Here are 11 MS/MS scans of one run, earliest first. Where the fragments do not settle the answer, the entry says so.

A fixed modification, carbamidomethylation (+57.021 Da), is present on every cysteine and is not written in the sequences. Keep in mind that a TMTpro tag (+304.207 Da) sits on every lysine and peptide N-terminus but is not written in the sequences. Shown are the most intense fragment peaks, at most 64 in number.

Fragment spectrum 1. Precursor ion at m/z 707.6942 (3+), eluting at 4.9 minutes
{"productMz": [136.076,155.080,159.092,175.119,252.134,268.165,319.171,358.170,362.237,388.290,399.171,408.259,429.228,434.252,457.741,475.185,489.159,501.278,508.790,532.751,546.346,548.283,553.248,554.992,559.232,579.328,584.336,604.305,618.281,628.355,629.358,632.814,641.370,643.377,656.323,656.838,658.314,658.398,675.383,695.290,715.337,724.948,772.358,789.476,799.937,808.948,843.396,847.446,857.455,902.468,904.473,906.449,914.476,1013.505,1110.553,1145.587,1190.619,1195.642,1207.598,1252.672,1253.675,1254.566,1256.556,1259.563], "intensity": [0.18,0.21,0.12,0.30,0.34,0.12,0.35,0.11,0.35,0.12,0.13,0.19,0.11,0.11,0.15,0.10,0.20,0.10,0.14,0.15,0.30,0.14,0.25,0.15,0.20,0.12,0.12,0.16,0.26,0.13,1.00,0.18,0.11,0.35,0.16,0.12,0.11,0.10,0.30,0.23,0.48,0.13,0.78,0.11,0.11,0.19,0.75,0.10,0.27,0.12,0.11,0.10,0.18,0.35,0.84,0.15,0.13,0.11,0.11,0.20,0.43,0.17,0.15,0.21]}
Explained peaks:
  175.119 y(1) +R
  319.171 y(3) +SG
  618.281 y(6) +P(ox)GE
  715.337 y(7) +P
  358.170 y(7)^2
  772.358 y(8) +G
  843.396 y(9) +A
  1013.505 y(11) +GL
  1110.553 y(12) +P
  1207.598 y(13) +P
  604.305 y(13)^2
  632.814 y(14)^2 +G
  362.237 b(1) +G
  629.358 b(4) +PP(ox)G
  857.455 b(6) +PM
  914.476 b(7) +G
  155.080 internal-GP
  252.134 internal-GPP
  268.165 internal-PGL
  399.171 internal-P(ox)GPM
Likeliest peptide: GPP(ox)GPMGPPGLAGPP(ox)GESGR - likely

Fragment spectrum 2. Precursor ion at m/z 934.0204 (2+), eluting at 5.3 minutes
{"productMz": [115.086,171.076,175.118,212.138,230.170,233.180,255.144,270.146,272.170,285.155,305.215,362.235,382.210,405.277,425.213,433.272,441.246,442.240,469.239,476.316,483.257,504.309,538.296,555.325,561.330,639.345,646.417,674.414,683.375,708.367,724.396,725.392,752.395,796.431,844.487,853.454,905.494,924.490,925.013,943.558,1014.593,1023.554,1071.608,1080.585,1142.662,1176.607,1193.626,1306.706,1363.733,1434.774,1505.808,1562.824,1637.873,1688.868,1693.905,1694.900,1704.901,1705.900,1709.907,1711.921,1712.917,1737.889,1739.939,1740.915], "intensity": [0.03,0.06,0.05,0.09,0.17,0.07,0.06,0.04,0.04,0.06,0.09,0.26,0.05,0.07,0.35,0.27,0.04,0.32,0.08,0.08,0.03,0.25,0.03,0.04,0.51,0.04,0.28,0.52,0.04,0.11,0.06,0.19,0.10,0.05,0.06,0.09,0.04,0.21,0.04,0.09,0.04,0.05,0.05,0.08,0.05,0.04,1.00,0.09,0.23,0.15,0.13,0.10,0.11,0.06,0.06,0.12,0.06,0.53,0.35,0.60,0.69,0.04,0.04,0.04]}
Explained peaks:
  175.118 y(1) +R
  272.170 y(2) +P
  442.240 y(4) +P(ox)G
  555.325 y(5) +L
  725.392 y(7) +P(ox)G
  796.431 y(8) +A
  853.454 y(9) +G
  924.490 y(10) +A
  1023.554 y(11) +V
  1080.585 y(12) +G
  1193.626 y(13) +P(ox)
  1306.706 y(14) +L
  1363.733 y(15) +G
  1434.774 y(16) +A
  1505.808 y(17) +A
  362.235 b(1) +G
  433.272 b(2) +A
  504.309 b(3) +A
  561.330 b(4) +G
  674.414 b(5) +L
  844.487 b(7) +P(ox)G
  943.558 b(8) +V
  1014.593 b(9) +A
  1071.608 b(10) +G
  255.144 y(2)-NH3
  425.213 y(4)-NH3
  538.296 y(5)-NH3
  708.367 y(7)-NH3
  1176.607 y(13)-NH3
  405.277 a(2)
  476.316 a(3)
  646.417 a(5)
  925.013 p-H2O^2
  171.076 internal-P(ox)G
  270.146 internal-P(ox)GV
  285.155 internal-GVAG
  469.239 internal-P(ox)GVAGA
  305.215 intact tag
Likeliest peptide: GAAGLP(ox)GVAGAP(ox)GLP(ox)GPR - likely

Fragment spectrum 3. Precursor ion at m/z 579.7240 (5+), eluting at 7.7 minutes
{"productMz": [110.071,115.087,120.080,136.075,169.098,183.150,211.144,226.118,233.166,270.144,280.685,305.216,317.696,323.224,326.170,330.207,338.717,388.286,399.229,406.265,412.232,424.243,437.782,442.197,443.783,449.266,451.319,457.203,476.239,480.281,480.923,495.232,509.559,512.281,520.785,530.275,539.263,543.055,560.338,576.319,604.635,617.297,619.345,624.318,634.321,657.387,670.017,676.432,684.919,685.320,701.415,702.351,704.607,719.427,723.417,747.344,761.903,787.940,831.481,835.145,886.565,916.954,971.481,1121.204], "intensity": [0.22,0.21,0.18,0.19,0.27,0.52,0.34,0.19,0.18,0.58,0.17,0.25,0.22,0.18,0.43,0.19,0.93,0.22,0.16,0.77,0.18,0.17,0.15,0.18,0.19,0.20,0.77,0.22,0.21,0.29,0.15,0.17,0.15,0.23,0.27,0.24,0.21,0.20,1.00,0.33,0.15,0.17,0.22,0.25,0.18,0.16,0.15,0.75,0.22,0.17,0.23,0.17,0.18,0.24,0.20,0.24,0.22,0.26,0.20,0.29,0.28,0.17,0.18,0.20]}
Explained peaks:
  451.319 y(1) +K
  676.432 y(3) +PQ
  338.717 y(3)^2
  886.565 y(5) +PL
  443.783 y(5)^2
  406.265 b(1) +T
  560.338 b(3) +PG
  657.387 b(4) +P
  330.207 y(3)-NH3^2
  831.481 y(13)-H2O^2
  270.144 internal-PAT
  326.170 internal-PID
  480.281 internal-PATPL
  305.216 intact tag
Likeliest peptide: TPGPPSAQSSPIDAQPATPLPQK at M+1 - probable
Chemical formula: C116[13C]14H211N29[15N]4O40
Explained intensity: 39%
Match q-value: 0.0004
Source protein: Synaptojanin-1 (SYNJ1, O43426)
Organism: Homo sapiens

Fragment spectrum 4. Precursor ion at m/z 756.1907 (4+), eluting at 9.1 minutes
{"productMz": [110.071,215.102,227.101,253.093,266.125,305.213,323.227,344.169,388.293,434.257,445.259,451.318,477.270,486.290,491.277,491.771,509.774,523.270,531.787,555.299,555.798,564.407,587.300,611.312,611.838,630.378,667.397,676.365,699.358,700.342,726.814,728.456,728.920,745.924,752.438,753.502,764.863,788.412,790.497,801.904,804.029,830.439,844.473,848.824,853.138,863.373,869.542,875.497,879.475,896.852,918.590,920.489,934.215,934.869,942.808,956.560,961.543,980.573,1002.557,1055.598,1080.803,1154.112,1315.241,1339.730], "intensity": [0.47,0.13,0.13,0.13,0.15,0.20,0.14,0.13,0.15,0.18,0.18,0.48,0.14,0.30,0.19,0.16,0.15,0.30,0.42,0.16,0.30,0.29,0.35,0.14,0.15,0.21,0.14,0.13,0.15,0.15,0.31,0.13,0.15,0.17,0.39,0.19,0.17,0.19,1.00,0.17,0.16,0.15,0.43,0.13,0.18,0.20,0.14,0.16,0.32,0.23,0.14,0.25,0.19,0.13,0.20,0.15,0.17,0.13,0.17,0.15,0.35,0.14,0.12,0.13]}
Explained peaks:
  451.318 y(1) +K
  564.407 y(2) +L
  790.497 y(4) +PE
  753.502 y(8)^2
  804.029 y(9)^2 +T
  434.257 b(1) +E
  523.270 b(6)^2
  587.300 b(7)^2 +Q
  630.378 b(3)-CH4SO
  676.365 b(3)-H2O
  844.473 b(5)-CH4SO
  699.358 b(9)-H2O^2
  110.071 immonium H
  305.213 intact tag
Likeliest peptide: EM(ox)IVDHQIETGLLKPELK - probable
Chemical formula: C117[13C]21H232N26[15N]6O39S
Precursor mass error: -2.1 ppm
Explained intensity: 33%
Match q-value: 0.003
Source protein: Electrogenic sodium bicarbonate cotransporter 1 (SLC4A4, Q9Y6R1)
Organism: Homo sapiens
Peptide ends: one end was not made by the enzyme

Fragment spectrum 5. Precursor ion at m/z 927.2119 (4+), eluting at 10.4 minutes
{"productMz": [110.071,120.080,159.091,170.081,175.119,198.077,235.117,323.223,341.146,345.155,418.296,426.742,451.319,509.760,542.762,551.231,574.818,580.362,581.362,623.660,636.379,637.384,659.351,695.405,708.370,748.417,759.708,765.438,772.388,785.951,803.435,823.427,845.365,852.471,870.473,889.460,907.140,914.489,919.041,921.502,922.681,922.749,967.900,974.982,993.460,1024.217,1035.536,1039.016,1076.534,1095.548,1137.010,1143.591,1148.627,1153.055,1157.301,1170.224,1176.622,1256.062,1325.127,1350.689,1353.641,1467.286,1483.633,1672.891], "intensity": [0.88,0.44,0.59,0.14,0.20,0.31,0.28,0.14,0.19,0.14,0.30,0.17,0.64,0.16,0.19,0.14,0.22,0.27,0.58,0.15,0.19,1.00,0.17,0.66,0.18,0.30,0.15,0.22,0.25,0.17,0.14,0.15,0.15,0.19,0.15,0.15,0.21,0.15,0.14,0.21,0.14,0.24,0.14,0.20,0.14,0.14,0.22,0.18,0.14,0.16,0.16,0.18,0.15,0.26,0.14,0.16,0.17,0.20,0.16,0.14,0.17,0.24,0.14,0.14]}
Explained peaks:
  451.319 y(1) +K
  580.362 y(2) +E
  637.384 y(3) +G
  765.438 y(4) +Q
  852.471 y(5) +S
  426.742 y(5)^2
  1143.591 y(8) +SGF
  418.296 b(1) +L
  581.362 b(2) +Y
  695.405 b(3) +N
  921.502 b(5) +PE
  1035.536 b(6) +N
  1148.627 b(7) +I
  889.460 b(12)^2
  974.982 b(15)^2 +GGG
  1039.016 b(17)^2 +AG
  1153.055 b(19)^2 +NN
  1325.127 b(22)^2 +WAS
  1353.641 b(23)^2 +G
  748.417 y(4)-NH3
  341.146 internal-NPE
  345.155 internal-WAS
  110.071 immonium H
  120.080 immonium F
  159.091 immonium W
Likeliest peptide: LYNPENIYLSEHGGGAGNNWASGFSQGEK at M+1 - confident
Chemical formula: C152[13C]14H244N40[15N]4O52
Explained intensity: 56%
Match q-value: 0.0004

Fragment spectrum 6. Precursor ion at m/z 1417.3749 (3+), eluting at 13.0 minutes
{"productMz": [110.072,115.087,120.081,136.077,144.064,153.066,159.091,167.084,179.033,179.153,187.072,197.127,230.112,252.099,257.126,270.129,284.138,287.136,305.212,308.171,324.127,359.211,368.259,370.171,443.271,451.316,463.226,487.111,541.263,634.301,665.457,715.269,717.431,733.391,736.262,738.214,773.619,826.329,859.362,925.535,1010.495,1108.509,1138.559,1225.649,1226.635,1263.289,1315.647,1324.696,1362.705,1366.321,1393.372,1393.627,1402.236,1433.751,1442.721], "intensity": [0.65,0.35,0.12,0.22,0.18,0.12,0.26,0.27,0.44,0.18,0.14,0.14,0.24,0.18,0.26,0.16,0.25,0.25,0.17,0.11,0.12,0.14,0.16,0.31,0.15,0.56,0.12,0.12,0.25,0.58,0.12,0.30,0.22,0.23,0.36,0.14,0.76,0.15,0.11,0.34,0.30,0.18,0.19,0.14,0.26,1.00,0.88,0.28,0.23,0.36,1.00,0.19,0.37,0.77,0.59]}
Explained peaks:
  451.316 y(1) +K
  665.457 y(3) +TL
  925.535 y(5) +EM
  1225.649 y(8) +NGE
  733.391 b(3) +HQY
  1010.495 b(5) +YN
  1138.559 b(6) +Q
  634.301 b(7)^2 +E
  1433.751 y(10)-NH3
  110.072 immonium H
  120.081 immonium F
  136.077 immonium Y
  159.091 immonium W
  305.212 intact tag
Likeliest peptide: HQYYNQEWTLWDRFEVQGLQPNGEEMTLK at M+2 - probable
Chemical formula: C180[13C]14H285N45[15N]4O56S
Explained intensity: 28%
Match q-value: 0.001
Source protein: Ubiquitin-like modifier-activating enzyme 1 (UBA1, P22314)
Organism: Homo sapiens

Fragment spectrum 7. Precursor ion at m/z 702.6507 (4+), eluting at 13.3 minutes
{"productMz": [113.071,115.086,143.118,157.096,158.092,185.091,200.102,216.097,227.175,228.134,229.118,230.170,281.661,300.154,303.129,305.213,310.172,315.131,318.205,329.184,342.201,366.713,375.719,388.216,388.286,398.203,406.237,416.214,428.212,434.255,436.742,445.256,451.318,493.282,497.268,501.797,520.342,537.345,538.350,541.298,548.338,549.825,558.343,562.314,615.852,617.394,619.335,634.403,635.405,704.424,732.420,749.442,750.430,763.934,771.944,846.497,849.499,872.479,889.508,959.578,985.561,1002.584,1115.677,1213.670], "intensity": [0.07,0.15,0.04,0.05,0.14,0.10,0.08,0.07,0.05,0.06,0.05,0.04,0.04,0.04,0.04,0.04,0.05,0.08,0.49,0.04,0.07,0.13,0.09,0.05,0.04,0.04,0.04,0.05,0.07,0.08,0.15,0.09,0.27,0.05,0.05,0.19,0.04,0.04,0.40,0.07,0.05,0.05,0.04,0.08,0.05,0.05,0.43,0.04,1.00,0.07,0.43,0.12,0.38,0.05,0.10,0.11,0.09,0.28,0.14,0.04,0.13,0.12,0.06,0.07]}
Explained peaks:
  451.318 y(1) +K
  538.350 y(2) +S
  635.405 y(3) +P
  318.205 y(3)^2
  750.430 y(4) +D
  375.719 y(4)^2
  849.499 y(5) +V
  434.255 b(1) +E
  889.508 b(5)
  445.256 b(5)^2
  1002.584 b(6) +L
  501.797 b(6)^2
  1115.677 b(7) +L
  558.343 b(7)^2
  615.852 b(8)^2 +D
  771.944 b(11)^2 +AQL
  520.342 y(2)-H2O
  617.394 y(3)-H2O
  732.420 y(4)-H2O
  366.713 y(4)-H2O^2
  872.479 b(5)-NH3
  436.742 b(5)-NH3^2
  985.561 b(6)-NH3
  493.282 b(6)-NH3^2
  549.825 b(7)-NH3^2
  1213.670 b(8)-NH3
  157.096 internal-PS-CO
  185.091 internal-PS
  200.102 internal-AQ
  216.097 internal-TGG
  227.175 internal-LL
  228.134 internal-GGI
  229.118 internal-LD
  300.154 internal-Q(deam)GL
  303.129 internal-STGG
  315.131 internal-DAQ
  329.184 internal-QLS
  342.201 internal-LLD
  428.212 internal-LDAQ
  305.213 intact tag
Likeliest peptide: EQ(deam)GLRLLDAQLSTGGIVDPSK at M+1 - probable
Chemical formula: C110[13C]14H210N28[15N]4O40
Explained intensity: 75%
Source protein: Plectin (PLEC, Q15149)
Organism: Homo sapiens

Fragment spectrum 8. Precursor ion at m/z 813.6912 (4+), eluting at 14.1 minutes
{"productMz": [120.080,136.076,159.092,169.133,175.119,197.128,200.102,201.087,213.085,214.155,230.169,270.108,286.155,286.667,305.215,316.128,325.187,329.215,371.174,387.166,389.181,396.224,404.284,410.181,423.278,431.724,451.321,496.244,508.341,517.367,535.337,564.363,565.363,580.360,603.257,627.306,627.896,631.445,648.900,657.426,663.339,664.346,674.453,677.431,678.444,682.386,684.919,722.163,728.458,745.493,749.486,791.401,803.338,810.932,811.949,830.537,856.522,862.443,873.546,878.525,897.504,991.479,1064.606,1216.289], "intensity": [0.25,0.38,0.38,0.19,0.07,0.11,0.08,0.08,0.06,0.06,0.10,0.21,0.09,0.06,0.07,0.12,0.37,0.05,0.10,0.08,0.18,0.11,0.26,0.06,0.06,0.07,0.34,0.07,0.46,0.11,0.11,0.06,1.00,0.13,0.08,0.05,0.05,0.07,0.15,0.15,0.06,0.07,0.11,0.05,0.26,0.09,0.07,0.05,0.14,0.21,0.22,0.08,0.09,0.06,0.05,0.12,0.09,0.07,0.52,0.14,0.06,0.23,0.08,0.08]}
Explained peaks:
  451.321 y(1) +K
  508.341 y(2) +G
  565.363 y(3) +G
  678.444 y(4) +L
  749.486 y(5) +A
  878.525 y(6) +E
  1064.606 y(7) +W
  404.284 b(1) +V
  517.367 b(2) +L
  873.546 b(5) +RAQ(deam)
  535.337 b(7)^2 +PV
  648.900 b(9)^2 +QV
  856.522 b(5)-NH3
  169.133 internal-PV-CO
  197.128 internal-PV
  201.087 internal-AQ(deam)
  213.085 internal-PD
  270.108 internal-PDG
  316.128 internal-WE
  325.187 internal-PVQ
  387.166 internal-WEA
  603.257 internal-PDGFW
  120.080 immonium F
  159.092 immonium W
  305.215 intact tag
Likeliest peptide: VLRAQ(deam)PVQVAEGSEPDGFWEALGGK at M+2 - probable
Chemical formula: C134[13C]14H231N33[15N]4O44
Explained intensity: 61%
Source protein: Gelsolin (GSN, P06396)
Organism: Homo sapiens

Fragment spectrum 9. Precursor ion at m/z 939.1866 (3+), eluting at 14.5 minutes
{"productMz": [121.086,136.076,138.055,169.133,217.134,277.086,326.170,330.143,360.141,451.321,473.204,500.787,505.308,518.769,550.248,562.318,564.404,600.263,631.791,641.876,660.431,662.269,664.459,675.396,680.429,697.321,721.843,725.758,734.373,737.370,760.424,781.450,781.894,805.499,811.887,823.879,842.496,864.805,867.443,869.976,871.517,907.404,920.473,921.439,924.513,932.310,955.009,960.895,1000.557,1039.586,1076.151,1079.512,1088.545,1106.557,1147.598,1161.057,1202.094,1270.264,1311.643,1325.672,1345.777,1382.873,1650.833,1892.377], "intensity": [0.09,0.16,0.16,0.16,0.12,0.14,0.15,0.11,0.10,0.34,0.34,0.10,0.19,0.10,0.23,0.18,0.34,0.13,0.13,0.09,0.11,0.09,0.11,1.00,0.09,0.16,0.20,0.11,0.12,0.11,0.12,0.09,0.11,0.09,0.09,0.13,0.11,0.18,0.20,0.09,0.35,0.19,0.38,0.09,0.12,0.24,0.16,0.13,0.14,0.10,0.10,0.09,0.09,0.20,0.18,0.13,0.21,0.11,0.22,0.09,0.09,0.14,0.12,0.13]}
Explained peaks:
  451.321 y(1) +K
  564.404 y(2) +L
  562.318 b(3) +AEG
  675.396 b(4) +I
  871.517 b(6) +PV
  1000.557 b(7) +E
  1147.598 b(8) +M(ox)
  326.170 internal-PVE
  473.204 internal-PVEM(ox)
Likeliest peptide: AEGIPVEM(ox)VVIGDDSAFTVLK at M+1 - probable
Chemical formula: C114[13C]14H210N24[15N]4O39S
Explained intensity: 29%
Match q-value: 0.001
Source protein: Triokinase/FMN cyclase (TKFC, Q3LXA3)
Organism: Homo sapiens

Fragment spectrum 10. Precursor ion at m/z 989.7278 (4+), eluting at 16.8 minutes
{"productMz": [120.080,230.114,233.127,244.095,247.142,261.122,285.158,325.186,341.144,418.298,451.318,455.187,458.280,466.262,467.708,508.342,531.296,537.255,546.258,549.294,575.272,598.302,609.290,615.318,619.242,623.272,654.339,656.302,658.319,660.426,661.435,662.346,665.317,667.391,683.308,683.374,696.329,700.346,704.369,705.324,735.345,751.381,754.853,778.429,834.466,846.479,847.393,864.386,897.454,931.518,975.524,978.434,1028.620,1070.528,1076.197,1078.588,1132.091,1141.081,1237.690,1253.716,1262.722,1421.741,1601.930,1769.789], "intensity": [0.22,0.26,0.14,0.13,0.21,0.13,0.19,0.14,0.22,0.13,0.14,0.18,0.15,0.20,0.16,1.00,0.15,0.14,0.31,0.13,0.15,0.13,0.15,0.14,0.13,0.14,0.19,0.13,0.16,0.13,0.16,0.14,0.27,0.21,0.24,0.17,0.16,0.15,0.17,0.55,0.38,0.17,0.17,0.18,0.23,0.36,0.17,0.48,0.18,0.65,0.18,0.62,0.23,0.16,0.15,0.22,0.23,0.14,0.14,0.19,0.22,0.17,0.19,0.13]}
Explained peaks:
  451.318 y(1) +K
  508.342 y(2) +G
  834.466 y(4) +YY
  931.518 y(5) +P
  466.262 y(5)^2
  1078.588 y(6) +F
  735.345 b(4)
  864.386 b(5) +E
  978.434 b(6) +N
  1769.789 b(13)-NH3
  244.095 internal-AN(deam)G
  341.144 internal-PAN(deam)G
  455.187 internal-PAN(deam)GN
  120.080 immonium F
Likeliest peptide: DEDAENLGNFVMFPAN(deam)GNIDLMYFPYYGK at M+2 - likely; else DEDAENLGNFVMFPANGN(deam)IDLMYFPYYGK at M+2 - unlikely
Source protein: Sodium/potassium-transporting ATPase subunit beta-2 (ATP1B2, P14415)
Organism: Homo sapiens

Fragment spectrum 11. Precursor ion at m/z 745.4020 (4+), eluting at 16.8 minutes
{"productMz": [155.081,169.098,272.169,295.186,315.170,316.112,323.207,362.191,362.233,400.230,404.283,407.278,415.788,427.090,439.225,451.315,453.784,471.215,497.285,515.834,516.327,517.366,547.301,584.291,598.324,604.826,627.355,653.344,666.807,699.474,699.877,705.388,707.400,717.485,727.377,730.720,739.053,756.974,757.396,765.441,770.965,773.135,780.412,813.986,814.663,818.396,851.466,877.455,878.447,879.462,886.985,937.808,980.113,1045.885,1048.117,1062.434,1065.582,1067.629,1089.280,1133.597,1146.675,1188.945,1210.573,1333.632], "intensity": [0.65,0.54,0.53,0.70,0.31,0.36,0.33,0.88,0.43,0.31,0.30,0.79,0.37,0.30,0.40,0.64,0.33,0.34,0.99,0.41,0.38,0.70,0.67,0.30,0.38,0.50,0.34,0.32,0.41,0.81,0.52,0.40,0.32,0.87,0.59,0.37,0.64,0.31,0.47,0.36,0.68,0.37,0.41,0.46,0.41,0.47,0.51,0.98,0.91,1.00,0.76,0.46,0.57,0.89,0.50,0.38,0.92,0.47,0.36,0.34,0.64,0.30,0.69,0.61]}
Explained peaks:
  272.169 y(2) +PR
  400.230 y(4) +GA
  497.285 y(5) +P
  362.191 y(7)^2 +PE
  780.412 y(8) +G
  877.455 y(9) +P
  439.225 y(9)^2
  666.807 y(14)^2
  404.283 b(1) +V
  517.366 b(2) +L
  717.485 b(4) +LS
  699.474 b(4)-H2O
  316.112 internal-AED
Likeliest peptide: VLLSLAEDVLTVSPADGDPGPEPGAPR at M+2 - probable
Chemical formula: C125[13C]7H215N31[15N]2O44
Explained intensity: 24%
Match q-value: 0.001
Source protein: Alpha-1-syntrophin (SNTA1, Q13424)
Organism: Homo sapiens

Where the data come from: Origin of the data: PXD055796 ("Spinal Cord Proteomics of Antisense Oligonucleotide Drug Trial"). Organism: Homo sapiens. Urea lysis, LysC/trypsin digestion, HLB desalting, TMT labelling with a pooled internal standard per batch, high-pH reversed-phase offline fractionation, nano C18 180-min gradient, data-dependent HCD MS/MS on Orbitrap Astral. Conditions of this sample: run type: fraction series; material: spinal cord tissue; extract: high-pH reversed-phase peptide fraction; fraction: 87. The proteins had been digested by trypsin. Mass spectrometer Orbitrap Astral, fragmentation HCD.